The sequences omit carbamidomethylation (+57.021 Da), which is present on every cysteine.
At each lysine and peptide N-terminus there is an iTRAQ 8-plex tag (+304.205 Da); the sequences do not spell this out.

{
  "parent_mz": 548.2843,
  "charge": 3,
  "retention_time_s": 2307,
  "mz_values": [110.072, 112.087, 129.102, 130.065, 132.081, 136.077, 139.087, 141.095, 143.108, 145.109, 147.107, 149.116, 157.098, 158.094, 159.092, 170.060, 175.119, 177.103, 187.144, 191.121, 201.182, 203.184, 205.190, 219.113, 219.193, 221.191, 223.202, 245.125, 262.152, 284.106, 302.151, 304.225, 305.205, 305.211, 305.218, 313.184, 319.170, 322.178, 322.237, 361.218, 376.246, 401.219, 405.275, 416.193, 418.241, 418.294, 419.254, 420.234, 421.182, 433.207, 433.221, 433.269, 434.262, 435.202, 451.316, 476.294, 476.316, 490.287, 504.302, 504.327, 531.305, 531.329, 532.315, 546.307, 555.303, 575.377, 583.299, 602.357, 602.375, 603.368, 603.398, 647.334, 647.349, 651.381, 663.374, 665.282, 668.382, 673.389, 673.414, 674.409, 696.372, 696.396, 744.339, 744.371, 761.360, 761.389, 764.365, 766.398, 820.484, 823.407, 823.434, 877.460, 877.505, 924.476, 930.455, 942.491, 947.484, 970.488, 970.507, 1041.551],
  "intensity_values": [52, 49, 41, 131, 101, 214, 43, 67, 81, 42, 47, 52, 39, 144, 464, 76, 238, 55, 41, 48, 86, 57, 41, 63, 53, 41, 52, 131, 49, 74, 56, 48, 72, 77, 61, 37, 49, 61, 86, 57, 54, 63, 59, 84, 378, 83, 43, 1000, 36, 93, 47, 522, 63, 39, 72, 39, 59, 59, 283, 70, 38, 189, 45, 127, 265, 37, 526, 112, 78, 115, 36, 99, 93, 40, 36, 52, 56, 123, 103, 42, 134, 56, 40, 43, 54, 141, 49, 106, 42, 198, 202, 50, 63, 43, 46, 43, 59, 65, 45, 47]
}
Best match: QAFDGFAALGVSR, probability 0.90
Molecular formula: C67[13C]7H115N20[15N]O21
Calculated mass: 1641.8782 Da
Intensity explained: 30%
Backbone bonds with an ion: 12 of 12
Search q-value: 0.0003
Protein match: EH domain binding protein 1 like 1 (EHBP1L1, A0ABI8ALH6)
Protein positions: 1037-1049
Observed mass: 1641.831 Da
Stretches of unproven order: none
Peak assignments:
433.269 b1
418.241 y4
504.302 b2
175.119 y1
823.434 b5
531.329 y5
158.094 y1-NH3
245.125 y2-NH3
673.389 y7
602.357 y6
766.398 b4
305.211 tag ion
970.488 b6
877.505 y9
401.219 y4-NH3
405.275 a1
476.316 a2
361.218 y3
262.152 y2
112.087 imm(R-NH3)
1041.551 b7
820.484 y8
651.381 b3

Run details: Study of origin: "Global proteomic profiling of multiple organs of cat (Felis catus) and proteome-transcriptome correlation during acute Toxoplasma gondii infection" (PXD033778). The sample comes from Felis catus. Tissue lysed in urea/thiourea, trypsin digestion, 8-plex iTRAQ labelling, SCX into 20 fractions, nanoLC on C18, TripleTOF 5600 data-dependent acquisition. Experimental condition: time: 7 days post-infection. Protein digestion was performed with trypsin. Instrument used: TripleTOF 5600.